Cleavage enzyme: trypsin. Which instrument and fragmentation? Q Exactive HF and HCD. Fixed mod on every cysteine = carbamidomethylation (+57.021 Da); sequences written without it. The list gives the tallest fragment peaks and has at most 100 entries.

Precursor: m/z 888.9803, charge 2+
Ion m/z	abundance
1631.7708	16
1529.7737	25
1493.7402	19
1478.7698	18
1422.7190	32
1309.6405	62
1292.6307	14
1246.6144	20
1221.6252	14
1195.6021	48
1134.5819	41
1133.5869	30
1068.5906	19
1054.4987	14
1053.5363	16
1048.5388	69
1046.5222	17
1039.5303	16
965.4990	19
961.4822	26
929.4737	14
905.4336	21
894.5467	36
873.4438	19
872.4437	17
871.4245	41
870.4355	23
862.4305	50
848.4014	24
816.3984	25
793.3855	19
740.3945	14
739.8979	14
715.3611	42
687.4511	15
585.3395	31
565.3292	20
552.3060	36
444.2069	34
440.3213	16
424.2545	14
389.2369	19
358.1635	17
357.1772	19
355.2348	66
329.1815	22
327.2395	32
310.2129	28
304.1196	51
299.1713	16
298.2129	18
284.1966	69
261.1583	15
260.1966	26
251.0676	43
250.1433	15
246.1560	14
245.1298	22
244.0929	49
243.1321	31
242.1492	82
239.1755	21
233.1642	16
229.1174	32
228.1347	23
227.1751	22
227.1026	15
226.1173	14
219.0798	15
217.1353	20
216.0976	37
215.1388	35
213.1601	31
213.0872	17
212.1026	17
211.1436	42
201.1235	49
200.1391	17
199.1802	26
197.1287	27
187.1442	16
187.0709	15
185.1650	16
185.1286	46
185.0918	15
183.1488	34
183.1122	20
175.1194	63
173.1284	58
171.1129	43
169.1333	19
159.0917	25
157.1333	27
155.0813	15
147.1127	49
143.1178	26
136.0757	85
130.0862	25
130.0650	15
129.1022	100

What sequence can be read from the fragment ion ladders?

Precursor: m/z 888.9803; charge: 2+; neutral mass: 1775.946 Da.

y series, C-terminal residue first, counted from water plus a proton (19.018):
y1 147.1127: +128.0949 = K
y2 260.1966: +113.0839 = L/I
y3 389.2369: +129.0403 = E
y4 552.3060: +163.0691 = Y
y5 715.3611: +163.0551 = Y
y6 862.4305: +147.0694 = F
y8 1048.5388: +186.1083 = a gap that fits S + V (order open)
y9 1195.6021: +147.0633 = F
y10 1309.6405: +114.0384 = N
y11 1422.7190: +113.0785 = L/I
y12 1493.7402: +71.0212 = A
From the last y ion up to MH+: 283.21 = a gap that this step does not resolve

b series, N-terminal end first, starting from the mass of a proton (1.007):
b2 171.1129: +170.1056 = a gap that fits A + V, or G + L/I (order open)
b3 284.1966: +113.0837 = L/I
b4 355.2348: +71.0382 = A

From these steps alone: <170.1056>LALNF<186.1083>FYYELK. L = Leu or Ile.

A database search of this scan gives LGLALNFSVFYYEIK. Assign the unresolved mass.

LG weighs 170.106, for the gap of 170.1056.
SV weighs 186.100, for the gap of 186.1083.
The peptide's calculated mass is 1775.950 Da.

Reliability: 0.99
Assignments: 129.1022 is y1-H2O, 130.0862 is y1-NH3, 136.0757 is Imm-Y, 143.1178 is a2, 147.1127 is y1, 171.1129 is b2, 242.1492 is int(GLA), 260.1966 is y2, 284.1966 is b3, 298.2129 is int(LAL), 299.1713 is int(ALN), 327.2395 is a4, 355.2348 is b4, 389.2369 is y3, 552.3060 is y4, 565.3292 is b6-NH3, 715.3611 is y5, 862.4305 is y6, 1048.5388 is y8, 1195.6021 is y9, 1292.6307 is y10-NH3, 1309.6405 is y10, 1422.7190 is y11, 1493.7402 is y12